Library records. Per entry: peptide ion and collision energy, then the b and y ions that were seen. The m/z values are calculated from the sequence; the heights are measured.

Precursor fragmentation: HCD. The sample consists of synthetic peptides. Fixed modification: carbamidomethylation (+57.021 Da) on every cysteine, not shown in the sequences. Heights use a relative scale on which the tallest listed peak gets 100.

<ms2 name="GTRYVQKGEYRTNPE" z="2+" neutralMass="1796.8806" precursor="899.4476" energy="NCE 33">
<masses>245.113 315.178 359.156 478.241 577.309 669.849 705.368 720.373 777.395 779.368 820.413 825.921 833.463 965.432 1019.527 1093.527 1221.586 1320.654 1483.718</masses>
<heights>94 41 9 12 20 41 13 15 71 100 12 27 20 55 64 31 38 26 35</heights>
<annotation>"y2+" "b3+" "y3+" "b4+" "b5+" "b11++" "b6+" "b12++" "b13++" "y6+" "y13++" "b14++" "b7+" "y8+" "b9+" "y9+" "y10+" "y11+" "y12+"</annotation>
</ms2>

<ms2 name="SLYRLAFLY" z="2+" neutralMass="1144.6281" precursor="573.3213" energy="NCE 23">
<masses>182.081 201.123 295.165 352.708 364.187 426.242 442.234 473.263 482.784 513.271 520.288 529.805 626.355 633.372 704.409 782.456 851.477 945.519 964.561</masses>
<heights>100 11 44 2 1 26 13 1 32 1 5 1 1 6 34 3 91 21 92</heights>
<annotation>"y1+" "b2+" "y2+" "b6++" "b3+" "b7++" "y3+" "y7++" "b8++" "y4+" "b4+" "y8++" "y5+" "b5+" "b6+" "y6+" "b7+" "y7+" "b8+"</annotation>
</ms2>

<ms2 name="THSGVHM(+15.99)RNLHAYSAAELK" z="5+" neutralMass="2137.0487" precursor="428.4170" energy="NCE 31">
<masses>147.113 230.642 239.114 260.197 310.151 326.146 383.167 383.858 389.239 429.544 453.223 460.277 482.236 507.577 518.741 536.588 575.283 618.346 643.812 679.331 760.388 781.409 1149.558</masses>
<heights>100 5 82 96 6 8 2 2 28 90 63 77 10 6 13 16 42 36 34 21 3 3 2</heights>
<annotation>"y1+" "y4++" "b2+" "y2+" "b6++" "b3+" "b4+" "b10+++" "y3+" "b11+++" "b12+++" "y4+" "b5+" "b13+++" "b9++" "b14+++" "b10++" "y6+" "b11++" "b12++" "y13++" "y7+" "b10+"</annotation>
</ms2>

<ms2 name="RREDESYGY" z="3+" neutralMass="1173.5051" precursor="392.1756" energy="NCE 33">
<masses>157.108 182.081 221.630 239.103 279.143 313.210 343.664 387.180 468.712 497.223 557.279 686.322 773.354</masses>
<heights>2 59 5 15 100 2 42 50 16 27 3 2 2</heights>
<annotation>"b2++" "y1+" "b3++" "y2+" "b4++" "b2+" "b5++" "b6++" "b7++" "b8++" "b4+" "b5+" "b6+"</annotation>
</ms2>

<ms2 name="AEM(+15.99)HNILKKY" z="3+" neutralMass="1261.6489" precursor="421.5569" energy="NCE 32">
<masses>182.081 201.087 276.181 300.116 310.176 332.723 348.122 389.745 438.271 458.274 531.792 551.355 596.313 599.224 664.439 712.308 778.482 825.392 915.541</masses>
<heights>68 37 4 4 100 4 5 4 43 41 33 30 17 20 11 11 22 3 9</heights>
<annotation>"y1+" "b2+" "y4++" "b5++" "y2+" "y5++" "b3+" "y6++" "y3+" "y7++" "y8++" "y4+" "y9++" "b5+" "y5+" "b6+" "y6+" "b7+" "y7+"</annotation>
</ms2>

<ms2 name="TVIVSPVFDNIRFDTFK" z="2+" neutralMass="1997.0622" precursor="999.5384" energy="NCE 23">
<masses>147.113 201.123 314.207 395.229 413.276 500.308 749.888 793.404 842.938 899.480 958.524 1040.552 1155.579 1302.648 1498.769 1585.801 1603.848 1684.869</masses>
<heights>6 24 56 24 25 30 32 64 77 86 23 25 12 12 100 69 14 24</heights>
<annotation>"y1+" "b2+" "b3+" "y3+" "b4+" "b5+" "y12++" "y13++" "y14++" "y15++" "b9+" "y8+" "y9+" "y10+" "y12+" "y13+" "b14+" "y14+"</annotation>
</ms2>

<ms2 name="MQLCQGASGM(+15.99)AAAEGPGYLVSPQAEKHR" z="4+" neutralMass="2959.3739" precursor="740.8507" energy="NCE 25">
<masses>175.119 260.106 312.178 373.190 433.236 440.273 476.752 494.600 513.607 526.286 533.221 569.315 582.828 661.280 664.359 676.670 692.870 718.301 741.397 748.367 769.907 789.338 834.429 865.464 869.947 876.370 905.466 933.392 940.984 952.496 1014.502 1051.564 1086.529 1164.648 1479.603</masses>
<heights>2 6 2 3 2 1 2 3 1 2 3 1 2 2 2 1 2 2 100 1 22 5 14 7 26 2 13 5 11 9 1 5 1 3 1</heights>
<annotation>"y1+" "b2+" "y2+" "b3+" "y7++" "y3+" "y8++" "y13+++" "y14+++" "y9++" "b4+" "y4+" "y10++" "b5+" "y11++" "y19+++" "y12++" "b6+" "y13++" "y22+++" "y14++" "b7+" "y15++" "y7+" "y16++" "b8+" "y17++" "b9+" "y18++" "y8+" "y19++" "y9+" "y21++" "y10+" "b15+"</annotation>
</ms2>

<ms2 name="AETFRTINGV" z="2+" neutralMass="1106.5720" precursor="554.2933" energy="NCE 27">
<masses>118.086 175.108 201.087 289.151 302.135 353.680 402.235 403.730 410.222 467.243 495.754 605.304 806.452 819.436 933.479 990.500</masses>
<heights>13 21 10 13 36 2 2 2 2 3 9 2 100 19 16 9</heights>
<annotation>"y1+" "y2+" "b2+" "y3+" "b3+" "b6++" "y4+" "y7++" "b7++" "b8++" "b9++" "b5+" "y7+" "b7+" "b8+" "b9+"</annotation>
</ms2>

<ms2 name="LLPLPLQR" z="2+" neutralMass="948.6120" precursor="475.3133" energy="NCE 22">
<masses>227.175 257.161 324.228 362.229 418.771 513.314 723.451</masses>
<heights>15 2 1 100 1 16 31</heights>
<annotation>"b2+" "y4++" "b3+" "y6++" "y7++" "y4+" "y6+"</annotation>
</ms2>